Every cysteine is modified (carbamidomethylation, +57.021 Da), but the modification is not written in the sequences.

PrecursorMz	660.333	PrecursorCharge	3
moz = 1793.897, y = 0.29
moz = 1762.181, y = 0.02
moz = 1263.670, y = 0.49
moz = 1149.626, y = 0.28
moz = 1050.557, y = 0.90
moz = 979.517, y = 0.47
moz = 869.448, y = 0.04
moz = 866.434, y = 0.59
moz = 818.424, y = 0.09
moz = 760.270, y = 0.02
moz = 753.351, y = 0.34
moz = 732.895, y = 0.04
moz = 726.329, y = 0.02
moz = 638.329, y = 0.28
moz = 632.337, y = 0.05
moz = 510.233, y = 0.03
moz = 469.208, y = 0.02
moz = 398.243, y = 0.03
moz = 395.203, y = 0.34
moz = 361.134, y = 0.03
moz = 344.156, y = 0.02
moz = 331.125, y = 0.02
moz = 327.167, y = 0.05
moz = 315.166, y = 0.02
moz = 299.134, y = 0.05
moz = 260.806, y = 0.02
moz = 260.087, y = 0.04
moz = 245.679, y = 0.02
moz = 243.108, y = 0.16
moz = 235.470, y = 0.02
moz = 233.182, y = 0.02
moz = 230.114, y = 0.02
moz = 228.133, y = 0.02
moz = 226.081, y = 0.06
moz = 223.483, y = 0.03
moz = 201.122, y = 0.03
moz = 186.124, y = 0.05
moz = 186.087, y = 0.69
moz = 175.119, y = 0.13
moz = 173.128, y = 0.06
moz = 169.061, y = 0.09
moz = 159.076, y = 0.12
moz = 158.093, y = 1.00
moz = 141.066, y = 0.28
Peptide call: NAGTGDSINVAIIDKDGYR
Match confidence: 0.99
Modified residues: none
Calculated mass: 1977.9756 Da
Bonds covered: 13 of 18
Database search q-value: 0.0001
Source protein: Proteasome subunit beta (psmB2, A0A060HI51)
Taxon: Nitrososphaera viennensis
Neutral mass: 1977.977 Da
Order not shown by the fragments: N1-A2, G5-I8, G17-Y18
Fragment matches: 158.093 = a2, 1050.557 = y9, 186.087 = b2, 866.434 = y7, 1263.670 = y11, 979.517 = y8, 395.203 = y3, 753.351 = y6, 1793.897 = y17, 1149.626 = y10, 638.329 = y5, 141.066 = internal GT-H2O, 243.108 = b3, 175.119 = y1, 159.076 = internal GT, 169.061 = b2-NH3, 818.424 = y15²⁺, 226.081 = b3-NH3, 173.128 = internal SI-CO, 632.337 = y11²⁺, 260.087 = internal GDS, 201.122 = internal SI, 398.243 = internal INVA, 510.233 = y4, 361.134 = internal TGDS, 331.125 = internal GTGD, 344.156 = b4, 315.166 = internal SIN, 228.133 = internal IN, 230.114 = internal AGT

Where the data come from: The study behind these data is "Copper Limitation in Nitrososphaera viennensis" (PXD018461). Sample species: Nitrososphaera viennensis EN76. Digest: trypsin. MS instrument: Q Exactive Plus. Note that fragments of known charge are reported as if singly charged.